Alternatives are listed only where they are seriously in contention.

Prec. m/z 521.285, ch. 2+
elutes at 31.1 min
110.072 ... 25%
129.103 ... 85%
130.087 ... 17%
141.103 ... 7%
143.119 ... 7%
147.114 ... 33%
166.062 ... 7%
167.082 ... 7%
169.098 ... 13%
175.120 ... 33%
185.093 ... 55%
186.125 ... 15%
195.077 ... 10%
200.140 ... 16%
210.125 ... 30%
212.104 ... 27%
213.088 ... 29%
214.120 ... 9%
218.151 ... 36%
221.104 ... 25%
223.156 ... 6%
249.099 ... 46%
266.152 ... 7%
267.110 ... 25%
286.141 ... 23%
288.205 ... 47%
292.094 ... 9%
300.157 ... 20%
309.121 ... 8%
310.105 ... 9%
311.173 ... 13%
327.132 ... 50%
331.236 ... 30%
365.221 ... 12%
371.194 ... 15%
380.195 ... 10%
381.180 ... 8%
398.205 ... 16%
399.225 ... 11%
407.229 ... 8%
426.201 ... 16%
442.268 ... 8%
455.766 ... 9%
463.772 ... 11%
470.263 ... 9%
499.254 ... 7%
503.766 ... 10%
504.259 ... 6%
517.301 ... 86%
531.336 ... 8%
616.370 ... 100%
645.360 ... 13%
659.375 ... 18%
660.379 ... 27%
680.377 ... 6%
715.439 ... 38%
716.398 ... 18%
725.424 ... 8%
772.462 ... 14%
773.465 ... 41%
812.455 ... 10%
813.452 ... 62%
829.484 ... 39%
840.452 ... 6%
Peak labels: y(1) (147.114); y(2) (218.151); y(3) (331.236); y(5) (517.301); y(6) (616.370); y(7) (715.439); y(8) (829.484); y(9)^2+ (463.772); b(2) (213.088); b(3) (327.132); b(4) (426.201); y(1)-H2O (129.103); y(1)-NH3 (130.087); y(2)-H2O (200.140); y(4)-H2O (442.268); y(8)-NH3 (812.455); b(2)-H2O (195.077); b(3)-H2O (309.121); b(3)-NH3 (310.105); a(2) (185.093); a(4) (398.205); int(NV-CO) (186.125); int(PN) (212.104); int(NV) (214.120); int(VGQ(deam)) (286.141); int(GQ(deam)L) (300.157); int(PNV) (311.173); int(GQ(deam)LA) (371.194); int(VGQ(deam)L) (399.225)
Plausible peptides:
- DPNVVGQ(deam)LAK, 99%
Modifications: deamidation on Q7 | Molecular formula: C45H76N12O16 | Calculated monoisotopic mass: 1040.5502 Da | Matched intensity: 59% | Protein match: Succinate--CoA ligase [GDP-forming] subunit beta, mitochondrial (SUCLG2, Q96I99) | Protein's organism: Homo sapiens | Observed mass: 1040.555 Da

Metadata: The sample is from Homo sapiens. Sample details: clinical group: histologically normal; time: adult; material: heart; extract: basic reversed-phase peptide fractionation; method: basic reversed-phase fractionation, LTQ Orbitrap Velos; fraction: 24. The sample was digested using trypsin. Fragmentation mode: HCD.